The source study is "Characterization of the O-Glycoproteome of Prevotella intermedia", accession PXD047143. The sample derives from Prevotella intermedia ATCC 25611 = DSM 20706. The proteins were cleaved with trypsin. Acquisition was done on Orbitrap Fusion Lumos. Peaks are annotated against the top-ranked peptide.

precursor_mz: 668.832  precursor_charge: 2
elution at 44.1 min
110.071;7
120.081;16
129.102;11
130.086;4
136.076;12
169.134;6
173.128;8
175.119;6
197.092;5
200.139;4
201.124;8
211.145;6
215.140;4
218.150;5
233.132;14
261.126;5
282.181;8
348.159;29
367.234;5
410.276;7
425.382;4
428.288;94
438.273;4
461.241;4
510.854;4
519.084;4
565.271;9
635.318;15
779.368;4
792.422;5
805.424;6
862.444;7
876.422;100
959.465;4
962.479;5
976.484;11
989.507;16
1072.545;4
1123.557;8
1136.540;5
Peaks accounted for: 120.081: imm. F | 173.128: a2 | 175.119: y1 | 201.124: b2 | 211.145: internal IP | 233.132: internal LM(ox)-CO | 261.126: internal LM(ox) | 348.159: b3 | 461.241: b4 | 565.271: y4 | 779.368: y6 | 876.422: y7 | 989.507: y8 | 1072.545: y9-CH4SO | 1136.540: y9
Putative IDs:
- SLM(ox)IPVDEFNR - 99%
Modifications: oxidation on M3 | Chemical formula: C58H93N15O19S | Monoisotopic mass: 1335.6493 Da | Backbone bonds with an ion: 6 of 10 | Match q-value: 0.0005 | Cleavage: one end was not made by the enzyme | Order not shown by the fragments: S1-L2, V6-D7, E8-N10